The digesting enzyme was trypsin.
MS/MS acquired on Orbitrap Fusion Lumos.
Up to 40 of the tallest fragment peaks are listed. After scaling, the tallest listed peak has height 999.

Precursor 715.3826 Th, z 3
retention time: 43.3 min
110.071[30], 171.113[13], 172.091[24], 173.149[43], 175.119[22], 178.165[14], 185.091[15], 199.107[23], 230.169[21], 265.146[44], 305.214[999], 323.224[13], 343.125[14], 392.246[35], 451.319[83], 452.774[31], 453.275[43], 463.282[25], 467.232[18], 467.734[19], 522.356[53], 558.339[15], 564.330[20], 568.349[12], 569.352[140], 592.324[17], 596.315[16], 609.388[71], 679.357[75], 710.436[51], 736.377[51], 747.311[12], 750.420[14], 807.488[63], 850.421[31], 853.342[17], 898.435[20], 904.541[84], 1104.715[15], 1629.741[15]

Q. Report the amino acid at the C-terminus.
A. It is lysine (K).

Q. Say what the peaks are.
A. cleaved tag 305.214, b_1 392.246, y_1 451.319, y_6^2 452.774, b_2 463.282, y_2 522.356, b_3 564.330, y_3 609.388, b_4 679.357, y_4 710.436, b_5 736.377, y_5 807.488, b_6 850.421, y_6 904.541

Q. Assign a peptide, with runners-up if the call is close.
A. [TMTpro]-SATDGNTSTTPPTSAK[TMTpro]
Match confidence: confident, 99%

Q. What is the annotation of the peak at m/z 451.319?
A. For m/z 451.319, the assignment is y_1: the last residue (K), charge 1+.

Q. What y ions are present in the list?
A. y1, y2, y3, y4, y5 and y6.